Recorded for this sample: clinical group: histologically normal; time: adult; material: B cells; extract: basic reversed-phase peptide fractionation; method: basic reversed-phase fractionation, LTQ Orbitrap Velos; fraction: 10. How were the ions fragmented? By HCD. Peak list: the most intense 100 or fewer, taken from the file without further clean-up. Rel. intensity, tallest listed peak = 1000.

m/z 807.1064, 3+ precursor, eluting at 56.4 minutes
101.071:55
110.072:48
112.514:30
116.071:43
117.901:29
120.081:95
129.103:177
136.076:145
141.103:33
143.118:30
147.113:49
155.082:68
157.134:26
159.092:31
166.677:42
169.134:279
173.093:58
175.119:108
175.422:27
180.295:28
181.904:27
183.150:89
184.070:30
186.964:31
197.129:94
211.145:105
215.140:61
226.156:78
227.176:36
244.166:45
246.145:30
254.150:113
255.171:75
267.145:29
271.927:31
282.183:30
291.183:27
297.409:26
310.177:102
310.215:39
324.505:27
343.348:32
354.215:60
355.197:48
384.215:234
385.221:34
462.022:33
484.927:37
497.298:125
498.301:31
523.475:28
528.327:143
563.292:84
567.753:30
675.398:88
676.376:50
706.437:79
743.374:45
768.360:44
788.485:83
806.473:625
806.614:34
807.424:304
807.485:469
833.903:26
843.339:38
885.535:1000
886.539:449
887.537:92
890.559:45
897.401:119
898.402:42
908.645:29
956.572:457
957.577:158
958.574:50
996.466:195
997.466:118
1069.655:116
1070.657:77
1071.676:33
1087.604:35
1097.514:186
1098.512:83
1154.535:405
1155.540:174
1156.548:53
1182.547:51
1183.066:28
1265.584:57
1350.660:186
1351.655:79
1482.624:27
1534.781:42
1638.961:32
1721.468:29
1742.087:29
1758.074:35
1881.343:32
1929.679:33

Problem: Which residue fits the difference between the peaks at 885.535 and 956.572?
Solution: Gap 71.037: alanine (A), residue mass 71.037.

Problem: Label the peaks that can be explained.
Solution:
y1 +R	175.119
y4 +PQK	528.327
y5 +F	675.398
y6 +L	788.485
y7 +P	885.535
y8 +A	956.572
y9 +I	1069.655
b6	768.360
b7 +E	897.401
b8 +V	996.466
b9 +T	1097.514
b10 +G	1154.535
b12 +PV	1350.660
b14 +IA	1534.781
a2	197.129
internal GP	155.082
internal PL-CO	183.150
internal PL	211.145
internal GPV	254.150
internal IAP	282.183
internal PVI	310.215
internal PQK	354.215
internal VTGP	355.197
immonium Q	101.071
immonium F	120.081
y7 isotope	886.539
y7 2nd isotope	887.537
b7 isotope	898.402
y8 isotope	957.577
y8 2nd isotope	958.574
b8 isotope	997.466
y9 isotope	1070.657
b9 isotope	1098.512
b10 isotope	1155.540
b10 2nd isotope	1156.548
b12 isotope	1351.655

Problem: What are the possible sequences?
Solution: (-17.03)-QLEREEEVTGPVIAPLFPQKR (99%)